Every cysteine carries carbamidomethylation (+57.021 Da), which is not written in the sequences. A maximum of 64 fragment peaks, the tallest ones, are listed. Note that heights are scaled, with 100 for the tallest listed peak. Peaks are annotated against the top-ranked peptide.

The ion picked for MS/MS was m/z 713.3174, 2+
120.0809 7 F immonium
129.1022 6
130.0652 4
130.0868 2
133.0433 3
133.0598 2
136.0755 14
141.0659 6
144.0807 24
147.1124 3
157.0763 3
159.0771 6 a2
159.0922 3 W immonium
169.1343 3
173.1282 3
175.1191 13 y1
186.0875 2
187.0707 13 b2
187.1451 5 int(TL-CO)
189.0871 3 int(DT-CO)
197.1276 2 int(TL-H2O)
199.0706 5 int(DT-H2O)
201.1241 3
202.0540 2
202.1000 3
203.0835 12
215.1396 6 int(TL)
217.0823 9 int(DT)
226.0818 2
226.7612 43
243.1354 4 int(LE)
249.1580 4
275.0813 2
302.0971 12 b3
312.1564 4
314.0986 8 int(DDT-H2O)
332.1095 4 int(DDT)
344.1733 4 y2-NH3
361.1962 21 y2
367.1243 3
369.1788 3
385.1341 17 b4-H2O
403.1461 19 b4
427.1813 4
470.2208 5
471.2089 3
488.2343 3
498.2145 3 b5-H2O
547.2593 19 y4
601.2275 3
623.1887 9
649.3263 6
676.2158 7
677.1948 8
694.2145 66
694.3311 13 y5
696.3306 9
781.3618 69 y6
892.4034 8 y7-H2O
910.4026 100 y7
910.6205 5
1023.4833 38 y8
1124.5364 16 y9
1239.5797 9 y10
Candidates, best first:
- ADDTLESFGEWR (firm)
Monoisotopic mass: 1424.6208 Da; Cleavages seen: 9 of 11; Neutral mass: 1424.620 Da; Residues whose order the peaks leave open: A1-D2, G9-E10

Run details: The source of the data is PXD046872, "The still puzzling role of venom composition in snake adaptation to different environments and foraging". Conditions of this sample: material: venom (pooled per species); extract: in-solution tryptic digest (FASP); setting: wild-caught, Amazon rainforest. The sample was digested using trypsin. The instrument was Orbitrap Exploris 480.